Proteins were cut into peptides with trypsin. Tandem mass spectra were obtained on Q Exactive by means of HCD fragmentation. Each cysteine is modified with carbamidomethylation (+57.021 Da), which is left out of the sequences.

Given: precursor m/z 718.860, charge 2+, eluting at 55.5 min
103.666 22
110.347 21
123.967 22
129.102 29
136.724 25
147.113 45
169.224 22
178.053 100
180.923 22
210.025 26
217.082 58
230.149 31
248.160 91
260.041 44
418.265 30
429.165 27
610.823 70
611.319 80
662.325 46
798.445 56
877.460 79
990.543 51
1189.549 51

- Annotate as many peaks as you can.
  147.113 → y1 +K
248.160 → y2 +T
418.265 → y4 +AV
662.325 → y6 +ED
877.460 → y8 +SK
990.543 → y9 +L
610.823 → y11^2+ +TE
217.082 → b2 +SE
1189.549 → b11
129.102 → y1-H2O
230.149 → y2-H2O
429.165 → b4-H2O
611.319 → y11^2+ isotope

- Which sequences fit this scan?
  SETELSKEDAVTK
Confidence: 0.99

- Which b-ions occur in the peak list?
  b2 and b11.